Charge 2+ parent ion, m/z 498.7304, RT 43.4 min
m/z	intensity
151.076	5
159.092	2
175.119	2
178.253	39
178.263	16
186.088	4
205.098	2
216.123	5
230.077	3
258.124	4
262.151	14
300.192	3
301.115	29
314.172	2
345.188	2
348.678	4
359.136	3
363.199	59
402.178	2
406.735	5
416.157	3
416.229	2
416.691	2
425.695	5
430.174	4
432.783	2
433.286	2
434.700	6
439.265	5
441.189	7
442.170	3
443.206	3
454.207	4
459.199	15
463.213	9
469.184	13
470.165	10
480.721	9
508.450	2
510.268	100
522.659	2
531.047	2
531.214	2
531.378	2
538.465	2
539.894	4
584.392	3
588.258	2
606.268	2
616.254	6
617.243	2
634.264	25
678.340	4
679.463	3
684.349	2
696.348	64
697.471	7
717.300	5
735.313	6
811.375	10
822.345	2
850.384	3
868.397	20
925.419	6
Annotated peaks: 175.119 -> y1; 262.151 -> y2; 363.199 -> y3; 510.268 -> y4; 696.348 -> y5; 348.678 -> y5²⁺; 811.375 -> y6; 868.397 -> y7; 434.700 -> y7²⁺; 925.419 -> y8; 463.213 -> y8²⁺; 186.088 -> b3; 301.115 -> b4; 634.264 -> b6; 735.313 -> b7; 822.345 -> b8; 345.188 -> y3-H2O; 678.340 -> y5-H2O; 850.384 -> y7-H2O; 425.695 -> y7-H2O²⁺; 454.207 -> y8-H2O²⁺; 469.184 -> b5-H2O; 616.254 -> b6-H2O; 717.300 -> b7-H2O; 606.268 -> a6; 230.077 -> int(GGD); 359.136 -> int(GDW); 416.157 -> int(GGDW); 159.092 -> immonium W
ID: AGGDWFTSR
Assignment confidence: 99%
Close rivals: n/a
Modified residues: none | Calculated monoisotopic mass: 995.4461 Da | Mass error: +0.2 ppm | Intensity explained: 70% | Backbone bonds with an ion: 8 of 8 | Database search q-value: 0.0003 | From protein: Serine/threonine-protein phosphatase 2A 65 kDa regulatory subunit A alpha isoform (PPP2R1A, P30153) | Species: Homo sapiens

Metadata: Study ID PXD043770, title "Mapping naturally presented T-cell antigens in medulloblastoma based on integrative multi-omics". Source species: Homo sapiens. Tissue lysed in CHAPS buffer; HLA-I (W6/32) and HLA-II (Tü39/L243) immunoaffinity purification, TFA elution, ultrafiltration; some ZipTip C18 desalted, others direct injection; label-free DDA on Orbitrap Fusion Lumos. Recorded for this sample: material: brain tumor tissue; clinical group: medulloblastoma; extract: HLA class I immunoprecipitation (W6/32). Protease: none. Instrument used: Orbitrap Fusion Lumos. Fragmentation used: CID.